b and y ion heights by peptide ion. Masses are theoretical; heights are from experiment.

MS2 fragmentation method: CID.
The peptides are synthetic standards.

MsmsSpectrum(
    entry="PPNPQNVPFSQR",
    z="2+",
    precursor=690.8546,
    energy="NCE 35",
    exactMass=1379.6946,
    peakList={303.178: (2, "y2"), 309.156: (21, "b3"), 390.210: (5, "y3"), 488.254: (2, "y8++"), 534.267: (7, "b5"), 537.278: (49, "y4"), 593.802: (14, "y10++"), 634.331: (98, "y5"), 642.328: (32, "y11++"), 648.310: (8, "b6"), 733.399: (20, "y6"), 747.378: (25, "b7"), 847.442: (25, "y7"), 975.501: (6, "y8"), 991.500: (4, "b9"), 1072.553: (100, "y9"), 1078.532: (1, "b10"), 1186.596: (15, "y10"), 1206.590: (4, "b11"), 1283.649: (6, "y11")}
)

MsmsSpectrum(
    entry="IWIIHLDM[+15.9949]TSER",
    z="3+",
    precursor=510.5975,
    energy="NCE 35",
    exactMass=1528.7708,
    peakList={300.171: (14, "b2"), 413.255: (3, "b3"), 434.197: (2, "y7++"), 446.258: (2, "b7++"), 492.241: (24, "y4"), 502.727: (7, "y8++"), 519.776: (1, "b8++"), 559.269: (13, "y9++"), 613.816: (5, "b10++"), 615.811: (100, "y10++"), 639.277: (2, "y5"), 663.398: (1, "b5"), 678.337: (1, "b11++"), 708.851: (28, "y11++"), 754.304: (1, "y6")}
)

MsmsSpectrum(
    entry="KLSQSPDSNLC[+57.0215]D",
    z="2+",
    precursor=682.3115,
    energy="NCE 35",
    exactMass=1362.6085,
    peakList={242.186: (4, "b2"), 294.075: (45, "y2"), 329.218: (4, "b3"), 407.159: (9, "y3"), 422.214: (2, "b8++"), 457.277: (13, "b4"), 479.235: (1, "b9++"), 521.202: (5, "y4"), 535.777: (18, "b10++"), 544.309: (47, "b5"), 608.234: (9, "y5"), 615.793: (56, "b11++"), 641.362: (2, "b6"), 723.261: (1, "y6"), 756.389: (14, "b7"), 820.314: (49, "y7"), 843.421: (13, "b8"), 907.346: (33, "y8"), 957.464: (20, "b9"), 1035.405: (7, "y9"), 1070.548: (100, "b10"), 1122.437: (17, "y10")}
)

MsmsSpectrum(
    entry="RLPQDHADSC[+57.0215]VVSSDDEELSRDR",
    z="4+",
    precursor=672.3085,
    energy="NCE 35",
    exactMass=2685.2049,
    peakList={270.192: (5, "b2"), 273.480: (2, "b7+++"), 290.146: (1, "y2"), 302.154: (2, "y7+++"), 311.823: (1, "b8+++"), 323.685: (6, "y5++"), 340.497: (2, "y8+++"), 340.833: (3, "b9+++"), 367.245: (1, "b3"), 374.198: (38, "b6++"), 388.206: (6, "y6++"), 407.850: (2, "y10+++"), 409.717: (19, "b7++"), 427.200: (2, "b11+++"), 446.247: (2, "y3"), 452.728: (35, "y7++"), 460.223: (4, "b12+++"), 467.230: (43, "b8++"), 469.883: (9, "y12+++"), 489.233: (2, "b13+++"), 495.304: (8, "b4"), 502.906: (2, "y13+++"), 510.746: (49, "b9++"), 518.244: (1, "b14+++"), 533.279: (2, "y4"), 556.249: (4, "y14+++"), 567.755: (9, "y9++"), 585.260: (7, "y15+++"), 590.762: (20, "b10++"), 594.929: (21, "b16+++"), 610.331: (48, "b5"), 611.271: (24, "y10++"), 623.602: (5, "y16+++"), 637.943: (4, "b17+++"), 640.296: (48, "b11++"), 646.363: (4, "y5"), 647.281: (7, "y17+++"), 654.787: (100, "y11++"), 680.957: (5, "b18+++"), 689.830: (21, "b12++"), 692.968: (39, "y18+++"), 704.321: (79, "y12++"), 718.652: (2, "b19+++"), 731.310: (5, "y19+++"), 733.346: (3, "b13++"), 747.390: (12, "b6"), 753.855: (49, "y13++"), 773.996: (2, "y20+++"), 775.406: (2, "y6"), 776.862: (2, "b14++"), 799.696: (3, "b21+++"), 806.347: (15, "y21+++"), 818.427: (4, "b7"), 833.870: (38, "y14++"), 838.038: (27, "b22+++"), 844.042: (8, "y22+++"), 877.386: (78, "y15++"), 891.889: (19, "b16++"), 904.448: (5, "y7"), 933.454: (6, "b8"), 934.900: (92, "y16++"), 956.411: (3, "b17++"), 970.419: (59, "y17++"), 1019.475: (2, "y8"), 1020.486: (3, "b9"), 1020.932: (6, "b18++"), 1038.948: (1, "y18++"), 1096.461: (2, "y19++"), 1134.502: (5, "y9"), 1279.585: (1, "b11")}
)

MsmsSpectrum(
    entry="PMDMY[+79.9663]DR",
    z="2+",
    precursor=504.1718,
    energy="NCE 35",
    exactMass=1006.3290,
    peakList={175.119: (4, "y1"), 229.101: (13, "b2"), 290.146: (2, "y2"), 344.127: (16, "b3"), 390.125: (1, "y5++"), 455.645: (6, "y6++"), 475.168: (12, "b4"), 533.176: (15, "y3"), 664.216: (21, "y4"), 718.198: (2, "b5"), 779.243: (100, "y5"), 833.225: (11, "b6"), 910.283: (26, "y6")}
)

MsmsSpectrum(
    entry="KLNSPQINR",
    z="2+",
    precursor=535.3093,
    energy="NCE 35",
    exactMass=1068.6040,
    peakList={175.119: (3, "y1"), 242.186: (6, "b2"), 289.162: (5, "y2"), 314.182: (2, "y5++"), 356.229: (4, "b3"), 357.698: (1, "y6++"), 402.246: (4, "y3"), 443.261: (7, "b4"), 471.262: (3, "y8++"), 530.305: (2, "y4"), 627.357: (67, "y5"), 668.373: (3, "b6"), 714.389: (39, "y6"), 781.457: (6, "b7"), 828.432: (100, "y7"), 895.500: (4, "b8"), 941.516: (63, "y8")}
)

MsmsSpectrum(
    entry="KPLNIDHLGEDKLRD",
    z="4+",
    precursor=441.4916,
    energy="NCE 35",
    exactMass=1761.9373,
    peakList={226.155: (2, "b2"), 266.166: (9, "y4++"), 290.146: (2, "y2"), 315.838: (3, "y8+++"), 323.680: (34, "y5++"), 361.524: (19, "y9+++"), 388.201: (1, "y6++"), 399.867: (2, "y10+++"), 403.230: (10, "y3"), 409.730: (9, "b7++"), 416.712: (7, "y7++"), 453.282: (1, "b4"), 466.272: (2, "b8++"), 473.254: (8, "y8++"), 475.576: (1, "y12+++"), 494.782: (2, "b9++"), 513.271: (6, "y13+++"), 531.325: (2, "y4"), 541.783: (10, "y9++"), 545.621: (100, "y14+++"), 559.304: (23, "b10++"), 566.366: (1, "b5"), 599.297: (6, "y10++"), 616.817: (6, "b11++"), 646.352: (2, "y5"), 655.839: (4, "y11++"), 681.393: (4, "b6"), 712.860: (18, "y12++"), 769.402: (5, "y13++"), 775.394: (1, "y6"), 832.416: (2, "y7")}
)

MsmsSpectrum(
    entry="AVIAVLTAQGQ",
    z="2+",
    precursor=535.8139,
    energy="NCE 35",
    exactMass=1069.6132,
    peakList={204.098: (4, "y2"), 284.197: (4, "b3"), 332.156: (4, "y3"), 355.234: (12, "b4"), 403.194: (24, "y4"), 454.302: (72, "b5"), 504.241: (100, "y5"), 567.386: (97, "b6"), 617.325: (92, "y6"), 668.434: (27, "b7"), 716.394: (9, "y7"), 739.471: (5, "b8"), 787.431: (6, "y8"), 867.530: (8, "b9"), 924.551: (4, "b10")}
)